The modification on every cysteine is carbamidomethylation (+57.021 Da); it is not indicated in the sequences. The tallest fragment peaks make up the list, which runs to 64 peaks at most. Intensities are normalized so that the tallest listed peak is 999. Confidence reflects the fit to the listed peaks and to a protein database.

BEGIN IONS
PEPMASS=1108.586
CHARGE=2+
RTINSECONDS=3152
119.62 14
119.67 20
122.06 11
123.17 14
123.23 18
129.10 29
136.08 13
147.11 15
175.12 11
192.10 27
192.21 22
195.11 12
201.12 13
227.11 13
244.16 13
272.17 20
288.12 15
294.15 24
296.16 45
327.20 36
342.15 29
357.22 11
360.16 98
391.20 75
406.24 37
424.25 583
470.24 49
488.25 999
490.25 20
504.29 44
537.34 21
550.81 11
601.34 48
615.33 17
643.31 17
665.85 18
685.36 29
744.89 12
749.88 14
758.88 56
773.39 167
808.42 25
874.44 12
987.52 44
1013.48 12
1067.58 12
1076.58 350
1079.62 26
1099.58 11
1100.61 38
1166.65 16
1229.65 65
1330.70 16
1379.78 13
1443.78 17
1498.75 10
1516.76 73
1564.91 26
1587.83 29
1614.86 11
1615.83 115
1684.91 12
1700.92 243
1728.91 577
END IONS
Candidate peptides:
  SRIFPGDTILETGEVIPPM[+15.9949]K | very high
Formula: C99H162N24O31S; Intensity explained: 87%; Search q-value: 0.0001; Protein match: NADH dehydrogenase [ubiquinone] 1 beta subcomplex subunit 6 (NDUFB6, O95139); Protein positions: 102-121; Protein's organism: Homo sapiens; Measured neutral mass: 2215.157 Da; Order not fixed by the main ion series: S1-I3, P5-D7, G13-E14
Annotation: y1-H2O (129.10), y1 (147.11), int(PP) (195.11), b2-NH3 (227.11), int(ETG) (288.12), y2 (294.15), y3-CH4SO (327.20), int(PPM[+15.9949]) (342.15), b3 (357.22), y3 (391.20), y4-CH4SO (424.25), y4-H2O (470.24), y4 (488.25), b4 (504.29), y5-CH4SO (537.34), b10(2+) (550.81), b11(2+) (615.33), b12(2+) (665.85), b13-H2O(2+) (685.36), b14-H2O(2+) (749.88), b14(2+) (758.88), b7 (773.39), b15(2+) (808.42), b8 (874.44), b9 (987.52), parent-CH4SO(2+) (1076.58), parent-H2O(2+) (1099.58), b10 (1100.61), b11 (1229.65), b12 (1330.70), y13-CH4SO (1379.78), y13 (1443.78), b14-H2O (1498.75), b14 (1516.76), a15 (1587.83), b15 (1615.83), a16 (1700.92), b16 (1728.91)

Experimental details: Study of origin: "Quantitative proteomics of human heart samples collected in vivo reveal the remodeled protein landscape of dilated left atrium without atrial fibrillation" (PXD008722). Organism of origin: Homo sapiens. The sample: material: right atrium biopsy; clinical group: mitral valve regurgitation; fraction: 3. Digestion: trypsin. MS/MS on Q Exactive, fragmentation by HCD.